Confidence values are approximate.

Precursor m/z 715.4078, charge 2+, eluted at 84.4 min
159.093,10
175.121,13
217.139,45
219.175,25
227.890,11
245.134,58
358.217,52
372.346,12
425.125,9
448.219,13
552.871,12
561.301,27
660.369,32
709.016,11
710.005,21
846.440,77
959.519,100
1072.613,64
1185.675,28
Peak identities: 175.121 -> y1 +R, 448.219 -> y4 +SGE, 561.301 -> y5 +I, 660.369 -> y6 +V, 846.440 -> y7 +E(+57.02), 959.519 -> y8 +L, 1072.613 -> y9 +L, 1185.675 -> y10 +L, 245.134 -> b2 +LM, 358.217 -> b3 +L, 217.139 -> a2
Rank 1: LMLLLE(+57.02)VISGER (fairly high)
Modified residues: carbamidomethylation on E6 | Chemical formula: C63H112N16O19S | Calculated mass: 1428.8010 Da | Bonds covered: 8 of 11 | Observed mass: 1428.801 Da

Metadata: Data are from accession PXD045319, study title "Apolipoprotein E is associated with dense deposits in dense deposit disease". Species sampled: Homo sapiens. Conditions of this sample: material: laser-microdissected glomeruli (FFPE kidney biopsy); clinical group: C3 glomerulonephritis. Proteins were proteolysed with trypsin.